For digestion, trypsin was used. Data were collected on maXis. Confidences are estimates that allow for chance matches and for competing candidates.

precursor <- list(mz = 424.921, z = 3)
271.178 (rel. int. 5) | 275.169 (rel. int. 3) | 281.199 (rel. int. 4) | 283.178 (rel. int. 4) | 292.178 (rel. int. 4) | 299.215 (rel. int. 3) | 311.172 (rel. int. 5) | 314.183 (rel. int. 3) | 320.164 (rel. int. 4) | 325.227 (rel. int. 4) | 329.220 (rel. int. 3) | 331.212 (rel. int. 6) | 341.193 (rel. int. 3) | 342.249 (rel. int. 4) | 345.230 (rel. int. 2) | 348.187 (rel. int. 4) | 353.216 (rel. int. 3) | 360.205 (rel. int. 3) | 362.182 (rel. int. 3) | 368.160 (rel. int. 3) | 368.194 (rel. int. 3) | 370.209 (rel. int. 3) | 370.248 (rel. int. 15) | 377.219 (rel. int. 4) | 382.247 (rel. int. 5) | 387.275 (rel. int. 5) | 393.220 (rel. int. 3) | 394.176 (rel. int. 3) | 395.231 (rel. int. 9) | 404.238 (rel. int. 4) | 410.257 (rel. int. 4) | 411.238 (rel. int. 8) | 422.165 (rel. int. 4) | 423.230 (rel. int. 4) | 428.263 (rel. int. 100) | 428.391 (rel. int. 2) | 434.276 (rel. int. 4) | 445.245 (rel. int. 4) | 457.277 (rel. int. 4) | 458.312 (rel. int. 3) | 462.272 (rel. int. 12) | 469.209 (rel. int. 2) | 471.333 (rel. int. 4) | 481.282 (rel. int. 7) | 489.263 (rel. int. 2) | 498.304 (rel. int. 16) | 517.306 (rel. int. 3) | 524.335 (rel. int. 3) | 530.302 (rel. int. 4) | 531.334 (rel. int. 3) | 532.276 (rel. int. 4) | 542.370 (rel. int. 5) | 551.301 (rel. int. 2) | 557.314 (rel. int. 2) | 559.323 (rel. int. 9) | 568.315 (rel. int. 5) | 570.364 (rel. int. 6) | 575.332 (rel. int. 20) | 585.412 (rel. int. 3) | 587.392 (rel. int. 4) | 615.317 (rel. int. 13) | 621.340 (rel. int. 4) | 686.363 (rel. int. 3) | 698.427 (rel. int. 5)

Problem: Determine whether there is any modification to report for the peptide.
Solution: No.

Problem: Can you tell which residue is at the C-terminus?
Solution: It is arginine (R).

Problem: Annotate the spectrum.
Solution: 331.212 y3 +VGR; 428.263 y4 +P; 575.332 y5 +F; 329.220 b3 +SIK; 457.277 b5 +AG; 570.364 b6 +L; 698.427 b7 +Q; 314.183 y3-17; 411.238 y4-17; 686.363 y6-17; 382.247 b4-18; 542.370 a6; 370.209 internal AGLQ; 370.248 internal IKAG

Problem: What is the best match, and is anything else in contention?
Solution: SIKAGLQFPVGR (firm, 99%)

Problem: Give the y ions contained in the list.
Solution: y3, y4 and y5.

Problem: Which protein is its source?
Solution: Histone H2A (LOC123448093, A0A8I6WGR4), residues 25 to 36 (shared; other genes: 1).